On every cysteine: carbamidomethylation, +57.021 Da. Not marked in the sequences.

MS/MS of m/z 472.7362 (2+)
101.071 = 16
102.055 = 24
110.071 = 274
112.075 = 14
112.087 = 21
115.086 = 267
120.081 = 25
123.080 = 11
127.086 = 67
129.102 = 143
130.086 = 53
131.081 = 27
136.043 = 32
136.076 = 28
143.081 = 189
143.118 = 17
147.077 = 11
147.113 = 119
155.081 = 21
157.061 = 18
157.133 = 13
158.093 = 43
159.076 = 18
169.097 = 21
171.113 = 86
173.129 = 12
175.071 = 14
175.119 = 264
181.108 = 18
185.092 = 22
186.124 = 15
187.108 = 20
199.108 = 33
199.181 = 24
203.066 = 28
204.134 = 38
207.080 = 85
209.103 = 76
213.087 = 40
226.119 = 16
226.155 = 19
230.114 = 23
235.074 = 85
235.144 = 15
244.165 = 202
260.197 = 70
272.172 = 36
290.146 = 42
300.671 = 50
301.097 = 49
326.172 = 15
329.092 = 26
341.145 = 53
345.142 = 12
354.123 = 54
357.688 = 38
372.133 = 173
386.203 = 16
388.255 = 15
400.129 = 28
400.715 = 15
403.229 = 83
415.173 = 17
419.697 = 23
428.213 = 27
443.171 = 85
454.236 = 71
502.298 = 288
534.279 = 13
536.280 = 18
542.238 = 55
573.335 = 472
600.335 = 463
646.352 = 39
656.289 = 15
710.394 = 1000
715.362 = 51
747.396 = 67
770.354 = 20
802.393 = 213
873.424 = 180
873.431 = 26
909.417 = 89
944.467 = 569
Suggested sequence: AASDPDQLK 99%
Formula: C39H65N11O16 | Precursor error: -3.4 ppm | Explained intensity: 33% | Backbone bonds with an ion: 7 of 8 | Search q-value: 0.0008 | Neutral mass: 943.458 Da | Residues the ladder does not order: P5-D6
Assigned peaks:
147.113: y1+
260.197: y2+
388.255: y3+
600.335: y5+
300.671: y5++
715.362: y6+
802.393: y7+
873.431: y8+
143.081: b2+
230.114: b3+
345.142: b4+
129.102: y1-H2O+
130.086: y1-NH3+
428.213: y8-H2O++
115.086: a2+
944.467: p+
341.145: internal-PDQ
101.071: imm(Q)

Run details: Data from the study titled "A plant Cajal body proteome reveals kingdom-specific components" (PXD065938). The sample under study is from Nicotiana benthamiana. Recorded for this sample: material: leaf nuclear fractions and isolated Cajal bodies; extract: fluorescence-activated sorted nuclei and particles, crosslink reversed; method: label-free, Orbitrap Exploris 480, top20 HCD; pooled peak list. Enzymatic digestion was performed using trypsin. Peaks come from MaxQuant's processed lists, in which most multiply charged fragments are given as 1+.